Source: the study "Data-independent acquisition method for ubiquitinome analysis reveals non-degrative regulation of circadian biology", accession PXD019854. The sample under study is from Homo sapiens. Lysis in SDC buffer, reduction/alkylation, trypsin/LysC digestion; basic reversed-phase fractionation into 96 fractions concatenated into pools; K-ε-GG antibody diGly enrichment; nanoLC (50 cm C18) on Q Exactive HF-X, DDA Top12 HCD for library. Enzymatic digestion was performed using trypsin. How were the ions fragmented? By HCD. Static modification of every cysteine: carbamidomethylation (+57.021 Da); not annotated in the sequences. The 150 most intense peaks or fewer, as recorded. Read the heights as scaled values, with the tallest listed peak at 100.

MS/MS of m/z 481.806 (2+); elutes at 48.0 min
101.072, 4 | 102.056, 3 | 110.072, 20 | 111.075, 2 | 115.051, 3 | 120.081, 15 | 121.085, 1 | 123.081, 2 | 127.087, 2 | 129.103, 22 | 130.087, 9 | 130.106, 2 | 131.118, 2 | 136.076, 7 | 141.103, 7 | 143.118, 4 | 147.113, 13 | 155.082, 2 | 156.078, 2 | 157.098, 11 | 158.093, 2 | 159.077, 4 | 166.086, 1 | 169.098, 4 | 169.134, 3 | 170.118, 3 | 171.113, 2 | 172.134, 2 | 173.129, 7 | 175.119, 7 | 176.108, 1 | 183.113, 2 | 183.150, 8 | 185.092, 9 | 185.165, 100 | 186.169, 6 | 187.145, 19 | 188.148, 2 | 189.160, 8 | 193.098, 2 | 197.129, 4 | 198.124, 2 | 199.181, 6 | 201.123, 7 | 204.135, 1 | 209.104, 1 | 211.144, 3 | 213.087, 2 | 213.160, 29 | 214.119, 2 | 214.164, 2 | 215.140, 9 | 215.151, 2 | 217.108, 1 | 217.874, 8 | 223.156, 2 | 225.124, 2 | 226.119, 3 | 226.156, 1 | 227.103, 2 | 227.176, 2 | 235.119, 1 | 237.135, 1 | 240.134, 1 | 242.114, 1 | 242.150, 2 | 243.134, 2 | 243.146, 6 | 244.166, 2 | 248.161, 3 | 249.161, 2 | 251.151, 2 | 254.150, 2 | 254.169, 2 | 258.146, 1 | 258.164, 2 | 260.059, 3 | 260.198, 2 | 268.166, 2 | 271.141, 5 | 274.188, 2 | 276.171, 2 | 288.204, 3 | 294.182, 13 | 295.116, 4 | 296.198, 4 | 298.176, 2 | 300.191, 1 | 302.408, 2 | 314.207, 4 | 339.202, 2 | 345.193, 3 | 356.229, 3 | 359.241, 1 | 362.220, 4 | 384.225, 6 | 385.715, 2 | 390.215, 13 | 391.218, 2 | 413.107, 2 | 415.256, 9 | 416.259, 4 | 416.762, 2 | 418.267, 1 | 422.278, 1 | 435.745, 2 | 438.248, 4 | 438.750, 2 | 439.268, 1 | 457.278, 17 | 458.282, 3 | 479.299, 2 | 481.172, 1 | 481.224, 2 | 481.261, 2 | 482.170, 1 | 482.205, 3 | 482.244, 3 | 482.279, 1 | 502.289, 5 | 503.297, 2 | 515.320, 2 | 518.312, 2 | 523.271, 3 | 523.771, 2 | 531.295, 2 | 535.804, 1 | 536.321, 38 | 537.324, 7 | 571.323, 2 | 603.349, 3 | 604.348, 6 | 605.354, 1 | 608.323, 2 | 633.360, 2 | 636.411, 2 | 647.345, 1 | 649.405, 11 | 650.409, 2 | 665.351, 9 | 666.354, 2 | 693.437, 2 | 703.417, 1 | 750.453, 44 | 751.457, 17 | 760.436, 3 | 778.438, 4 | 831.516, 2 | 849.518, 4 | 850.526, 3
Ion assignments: y1 +K at 147.113 | y2 +F at 294.182 | y3 +K[GG] at 536.321 | y4 +I at 649.405 | y5 +T at 750.453 | y6 +V at 849.518 | b2 +LV at 213.160 | b3 +T at 314.207 | y1-H2O at 129.103 | y1-NH3 at 130.087 | y2-H2O at 276.171 | y3-H2O at 518.312 | y6-H2O at 831.516 | b3-H2O at 296.198 | a2 at 185.165 | int. VT-CO at 173.129 | int. VT-H2O at 183.113 | int. TI-CO at 187.145 | int. TI-H2O at 197.129 | int. VT at 201.123 | int. TI at 215.140 | int. IK[GG] at 356.229 | int. K[GG]F-CO at 362.220 | int. K[GG]F at 390.215 | int. TIK[GG]-H2O at 439.268 | int. TIK[GG] at 457.278 | int. IK[GG]F at 503.297 | int. TIK[GG]F at 604.348 | immonium F at 120.081 | immonium F isotope at 121.085 | y1-H2O isotope at 130.106 | a2 isotope at 186.169 | int. TI-CO isotope at 188.148 | b2 isotope at 214.164 | int. K[GG]F isotope at 391.218 | int. TIK[GG] isotope at 458.282 | y3 isotope at 537.324 | int. TIK[GG]F isotope at 605.354 | y4 isotope at 650.409 | y5 isotope at 751.457 | y6 isotope at 850.526
Leading candidate: LVTIK[GG]FK
How sure: 99%
Modifications: a diglycine remnant of ubiquitin on K5
Chemical formula: C46H79N11O11
Cleavages seen: 6 of 6
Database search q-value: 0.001
From protein: Phosphatidylinositol transfer protein beta isoform (PITPNB, P48739)
Residues: 195-201
Order not shown by the fragments: none